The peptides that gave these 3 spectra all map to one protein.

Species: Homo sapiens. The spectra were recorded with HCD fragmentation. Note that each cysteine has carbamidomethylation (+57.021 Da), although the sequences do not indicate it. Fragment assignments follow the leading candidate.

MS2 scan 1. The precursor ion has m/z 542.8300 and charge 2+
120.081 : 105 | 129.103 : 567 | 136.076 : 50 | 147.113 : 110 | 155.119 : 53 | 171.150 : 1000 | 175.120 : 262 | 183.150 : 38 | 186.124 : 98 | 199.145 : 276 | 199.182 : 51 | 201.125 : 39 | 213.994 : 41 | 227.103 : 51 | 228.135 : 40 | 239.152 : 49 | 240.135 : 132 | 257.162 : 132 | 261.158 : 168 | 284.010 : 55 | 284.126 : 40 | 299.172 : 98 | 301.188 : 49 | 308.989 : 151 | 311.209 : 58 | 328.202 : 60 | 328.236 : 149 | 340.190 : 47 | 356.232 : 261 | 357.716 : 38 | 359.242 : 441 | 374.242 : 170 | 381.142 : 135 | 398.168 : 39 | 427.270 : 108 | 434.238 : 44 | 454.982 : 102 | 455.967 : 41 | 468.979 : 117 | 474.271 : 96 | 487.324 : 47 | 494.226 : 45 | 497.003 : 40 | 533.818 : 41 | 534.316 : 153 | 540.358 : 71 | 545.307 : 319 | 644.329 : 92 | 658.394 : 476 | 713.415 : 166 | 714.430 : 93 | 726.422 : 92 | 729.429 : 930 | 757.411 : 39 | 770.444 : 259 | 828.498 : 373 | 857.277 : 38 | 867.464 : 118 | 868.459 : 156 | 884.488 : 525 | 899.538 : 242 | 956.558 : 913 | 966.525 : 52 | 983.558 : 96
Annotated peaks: 175.120: y1 +R; 359.242: y3 +AI; 474.271: y4 +D; 545.307: y5 +A; 658.394: y6 +I; 729.429: y7 +A; 828.498: y8 +V; 899.538: y9 +A; 956.558: y10 +G; 186.124: b2 +KG; 257.162: b3 +A; 356.232: b4 +V; 427.270: b5 +A; 540.358: b6 +I; 726.422: b8 +AD; 239.152: b3-H2O; 240.135: b3-NH3; 328.236: a4; 533.818: precursor-H2O++; 534.316: precursor-NH3++; 228.135: int GAV; 299.172: int GAVA
Peptide: KGAVAIADAIR (confidence 99%)

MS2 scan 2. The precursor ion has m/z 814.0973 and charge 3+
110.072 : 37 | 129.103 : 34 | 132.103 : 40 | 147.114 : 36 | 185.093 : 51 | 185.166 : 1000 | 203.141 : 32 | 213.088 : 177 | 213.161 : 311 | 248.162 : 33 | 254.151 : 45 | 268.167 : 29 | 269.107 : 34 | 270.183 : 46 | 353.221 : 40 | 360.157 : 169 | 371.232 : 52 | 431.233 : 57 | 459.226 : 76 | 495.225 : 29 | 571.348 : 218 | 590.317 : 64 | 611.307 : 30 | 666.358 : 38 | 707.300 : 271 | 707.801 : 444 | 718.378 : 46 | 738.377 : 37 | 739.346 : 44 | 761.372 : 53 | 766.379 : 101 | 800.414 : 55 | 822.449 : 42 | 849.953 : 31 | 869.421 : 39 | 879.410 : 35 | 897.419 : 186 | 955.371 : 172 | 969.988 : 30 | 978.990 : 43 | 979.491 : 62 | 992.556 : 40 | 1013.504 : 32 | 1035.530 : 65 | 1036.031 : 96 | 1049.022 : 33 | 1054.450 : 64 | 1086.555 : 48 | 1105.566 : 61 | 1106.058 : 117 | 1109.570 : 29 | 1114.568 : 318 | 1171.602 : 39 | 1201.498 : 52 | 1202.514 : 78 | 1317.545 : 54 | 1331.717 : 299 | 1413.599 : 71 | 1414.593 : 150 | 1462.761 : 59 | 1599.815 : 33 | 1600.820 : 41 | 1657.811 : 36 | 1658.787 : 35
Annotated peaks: 132.103: y1 +L; 203.141: y2 +A; 571.348: y6; 822.449: y8 +NH; 992.556: y10 +GI; 1331.717: y13 +PQN; 666.358: y13++; 1462.761: y14 +M; 1599.815: y15 +H; 800.414: y15++; 849.953: y16++ +V; 978.990: y18++ +EE; 1035.530: y19++ +L; 1114.568: y21++ +GT; 213.161: b2 +VI; 270.183: b3 +G; 371.232: b4 +T; 1109.570: b10; 969.988: y18-H2O++; 1105.566: y21-H2O++; 1106.058: y21-NH3++; 353.221: b4-H2O; 1600.820: b15-H2O; 185.166: a2; 268.167: int PGI; 269.107: int HM; 495.225: int EEVH; 110.072: imm. H; 979.491: y18++ 13C; 1036.031: y19++ 13C
Peptide: VIGTLEEVHMPQNGINHPGITAL (confidence 99%)

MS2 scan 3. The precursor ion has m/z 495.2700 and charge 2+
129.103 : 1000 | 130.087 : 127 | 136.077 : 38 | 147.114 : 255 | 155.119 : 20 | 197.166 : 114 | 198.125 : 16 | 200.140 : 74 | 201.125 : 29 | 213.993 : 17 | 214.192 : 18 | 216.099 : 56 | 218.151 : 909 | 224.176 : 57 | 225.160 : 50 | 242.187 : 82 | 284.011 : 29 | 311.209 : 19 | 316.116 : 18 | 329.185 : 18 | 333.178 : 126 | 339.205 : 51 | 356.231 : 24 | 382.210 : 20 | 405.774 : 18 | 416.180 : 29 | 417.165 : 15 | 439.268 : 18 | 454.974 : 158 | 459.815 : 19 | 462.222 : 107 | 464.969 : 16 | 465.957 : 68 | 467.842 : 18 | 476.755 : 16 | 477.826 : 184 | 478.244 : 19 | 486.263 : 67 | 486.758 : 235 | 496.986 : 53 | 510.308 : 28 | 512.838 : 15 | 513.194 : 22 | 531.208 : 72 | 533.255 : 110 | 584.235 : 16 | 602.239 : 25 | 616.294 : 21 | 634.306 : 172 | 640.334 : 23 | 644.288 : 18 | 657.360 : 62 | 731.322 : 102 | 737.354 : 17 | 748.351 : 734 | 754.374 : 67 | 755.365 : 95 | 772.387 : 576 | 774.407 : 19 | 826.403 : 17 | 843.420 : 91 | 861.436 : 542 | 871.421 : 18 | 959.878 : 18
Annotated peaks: 147.114: y1 +K; 218.151: y2 +A; 333.178: y3 +D; 462.222: y4 +E; 533.255: y5 +A; 634.306: y6 +T; 748.351: y7 +N; 861.436: y8 +L; 242.187: b2 +KL; 356.231: b3 +N; 657.360: b6 +TAE; 329.185: b6++; 772.387: b7 +D; 843.420: b8 +A; 129.103: y1-H2O; 130.087: y1-NH3; 200.140: y2-H2O; 201.125: y2-NH3; 616.294: y6-H2O; 731.322: y7-NH3; 224.176: b2-H2O; 225.160: b2-NH3; 339.205: b3-NH3; 439.268: b4-H2O; 510.308: b5-H2O; 640.334: b6-NH3; 754.374: b7-H2O; 755.365: b7-NH3; 826.403: b8-NH3; 214.192: a2; 486.263: precursor-H2O++; 486.758: precursor-NH3++; 216.099: int NT; 316.116: int AED; 416.180: int NTAE; 417.165: int TAED
Peptide: KLNTAEDAK (confidence 99%)

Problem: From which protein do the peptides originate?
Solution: Ran GTPase-activating protein 1 (RANGAP1, P46060).

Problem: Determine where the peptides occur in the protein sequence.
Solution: KLNTAEDAK (31-39), VIGTLEEVHMPQNGINHPGITAL (206-228), KGAVAIADAIR (279-289).

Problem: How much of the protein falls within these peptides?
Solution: 43 out of 587 residues (7%).